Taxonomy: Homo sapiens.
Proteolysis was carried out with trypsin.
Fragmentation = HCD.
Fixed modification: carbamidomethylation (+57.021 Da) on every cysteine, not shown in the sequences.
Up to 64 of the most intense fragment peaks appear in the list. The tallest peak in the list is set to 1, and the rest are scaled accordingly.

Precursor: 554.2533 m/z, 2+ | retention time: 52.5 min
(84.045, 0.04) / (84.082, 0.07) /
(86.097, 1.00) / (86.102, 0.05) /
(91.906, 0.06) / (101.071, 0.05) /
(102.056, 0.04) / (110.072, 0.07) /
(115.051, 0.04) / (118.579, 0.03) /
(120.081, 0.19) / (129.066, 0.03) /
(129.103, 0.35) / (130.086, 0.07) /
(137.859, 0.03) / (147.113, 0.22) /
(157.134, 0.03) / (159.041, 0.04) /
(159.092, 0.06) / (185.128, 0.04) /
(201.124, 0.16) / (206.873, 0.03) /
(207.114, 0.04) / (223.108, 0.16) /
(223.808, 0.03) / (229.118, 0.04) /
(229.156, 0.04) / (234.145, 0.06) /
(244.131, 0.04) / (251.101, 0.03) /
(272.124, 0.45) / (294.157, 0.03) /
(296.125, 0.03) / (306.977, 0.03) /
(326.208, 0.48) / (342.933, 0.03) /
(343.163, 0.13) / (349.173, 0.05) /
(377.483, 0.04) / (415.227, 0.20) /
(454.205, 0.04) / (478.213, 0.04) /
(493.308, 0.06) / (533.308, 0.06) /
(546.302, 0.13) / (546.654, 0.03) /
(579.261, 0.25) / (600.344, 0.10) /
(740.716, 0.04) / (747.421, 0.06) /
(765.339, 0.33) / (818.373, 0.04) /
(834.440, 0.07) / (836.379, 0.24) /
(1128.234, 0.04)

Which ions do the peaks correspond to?
y(1) at 147.113, y(2) at 234.145, y(3) at 349.173, y(4) at 478.213, y(5) at 579.261, y(6) at 765.339, y(7) at 836.379, b(1) at 159.041, b(2) at 272.124, b(3) at 343.163, y(1)-18 at 129.103, y(1)-17 at 130.086, y(7)-18 at 818.373, a(2) at 244.131, int(IA-28) at 157.134, int(IA) at 185.128, Imm-E-18 at 84.045, Imm-K-17 at 84.082, Imm-L/I at 86.097, Imm-E at 102.056, Imm-W at 159.092

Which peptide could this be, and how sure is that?
(carb)-DIAWTEDSK
Estimated confidence: 0.99

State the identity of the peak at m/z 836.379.
That peak, m/z 836.379, is y(7): the last 7 residues (AWTEDSK), charge 1+.

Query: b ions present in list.
b1, b2 and b3.